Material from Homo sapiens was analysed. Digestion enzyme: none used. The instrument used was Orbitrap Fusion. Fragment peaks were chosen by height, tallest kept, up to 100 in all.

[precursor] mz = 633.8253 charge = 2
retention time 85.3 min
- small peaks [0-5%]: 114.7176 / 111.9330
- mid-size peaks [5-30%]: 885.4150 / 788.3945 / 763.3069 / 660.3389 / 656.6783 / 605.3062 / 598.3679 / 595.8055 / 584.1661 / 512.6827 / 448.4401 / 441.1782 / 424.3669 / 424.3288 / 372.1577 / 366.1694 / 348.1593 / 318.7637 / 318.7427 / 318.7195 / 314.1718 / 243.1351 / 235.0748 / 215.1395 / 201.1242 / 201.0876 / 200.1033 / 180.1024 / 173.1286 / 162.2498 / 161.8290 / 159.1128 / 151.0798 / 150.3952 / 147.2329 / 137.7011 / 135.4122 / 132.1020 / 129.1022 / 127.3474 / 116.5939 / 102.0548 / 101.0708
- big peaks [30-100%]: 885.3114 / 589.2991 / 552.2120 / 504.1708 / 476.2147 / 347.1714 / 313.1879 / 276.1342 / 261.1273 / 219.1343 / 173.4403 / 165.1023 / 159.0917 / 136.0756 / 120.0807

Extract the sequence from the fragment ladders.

The precursor ion (m/z 633.8253, charge 2+) has a neutral mass of 1265.636 Da.

y series, C-terminal residue first, counted from water plus a proton (19.018):
y1 132.1020: +113.0842 = L/I
y2 219.1343: +87.0323 = S
y3 366.1694: +147.0351 = M(+15.99)
Remaining mass between the last y ion and MH+: 900.47 = residues not identified by this step

b series read N-terminus first; origin at a proton (1.007):
b2 276.1342: +275.1269 = a gap, perhaps F + Q, or K + M(+15.99)
b3 347.1714: +71.0372 = A
b4 476.2147: +129.0433 = E
b5 589.2991: +113.0844 = L/I
b6 660.3389: +71.0398 = A
b7 788.3945: +128.0556 = Q

Joining the ladders at b 788.3945 and y 366.1694: 113.09 = L/I

These steps get as far as [gap 275.1269]AELAQLM(+15.99)SL, leaving the gaps open. Mass does not tell L from I, so L stands for either.

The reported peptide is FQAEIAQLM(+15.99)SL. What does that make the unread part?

Gap 275.1269 -> FQ (275.127)
The peptide's calculated mass is 1265.633 Da.

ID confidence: near certain, 99%
Explained peaks:
276.1342: b2
120.0807: Imm-F
589.2991: b5
313.1879: IAQ internal
219.1343: y2
476.2147: b4
347.1714: b3
660.3389: b6
348.1593: y3-H2O
132.1020: y1
788.3945: b7
366.1694: y3
314.1718: AEI internal
201.1242: y2-H2O
101.0708: Imm-Q
102.0548: Imm-E